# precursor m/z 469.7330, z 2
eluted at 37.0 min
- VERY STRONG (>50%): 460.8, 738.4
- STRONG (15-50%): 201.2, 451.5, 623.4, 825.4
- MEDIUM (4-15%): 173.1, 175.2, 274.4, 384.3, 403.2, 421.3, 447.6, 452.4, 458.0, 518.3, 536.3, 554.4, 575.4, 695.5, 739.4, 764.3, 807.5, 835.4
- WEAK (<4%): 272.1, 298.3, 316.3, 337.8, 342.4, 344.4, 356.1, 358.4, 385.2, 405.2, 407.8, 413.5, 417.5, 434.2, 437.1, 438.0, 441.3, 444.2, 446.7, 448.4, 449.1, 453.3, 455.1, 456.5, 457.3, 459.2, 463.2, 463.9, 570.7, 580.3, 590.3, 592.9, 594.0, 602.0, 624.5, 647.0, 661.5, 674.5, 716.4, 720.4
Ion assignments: 175.2 -> y1, 274.4 -> y2, 421.3 -> y3, 536.3 -> y4, 623.4 -> y5, 738.4 -> y6, 825.4 -> y7, 201.2 -> b2, 316.3 -> b3, 403.2 -> b4, 518.3 -> b5, 720.4 -> y6-H2O, 807.5 -> y7-H2O, 298.3 -> b3-H2O, 460.8 -> precursor-H2O^2+, 624.5 -> y5 M+1, 739.4 -> y6 M+1
Putative peptide: LSDSDFVR 0.99
Mods: none; Chemical formula: C40H63N11O15; Share of listed intensity explained: 64%; Backbone bonds with an ion: 7 of 7; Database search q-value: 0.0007; Precursor neutral mass: 937.451 Da; Order not fixed by the main ion series: none

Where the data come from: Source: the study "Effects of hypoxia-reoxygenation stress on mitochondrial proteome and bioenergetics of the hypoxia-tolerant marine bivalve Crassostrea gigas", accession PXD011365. The sample derives from Magallana gigas. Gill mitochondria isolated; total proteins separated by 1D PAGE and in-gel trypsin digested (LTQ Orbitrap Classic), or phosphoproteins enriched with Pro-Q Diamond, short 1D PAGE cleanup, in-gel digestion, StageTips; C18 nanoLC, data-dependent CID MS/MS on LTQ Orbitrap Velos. The sample: material: gill mitochondria. Protein cleavage by trypsin. Acquired with CID fragmentation. The fragment scans are low resolution (about ±0.5 m/z).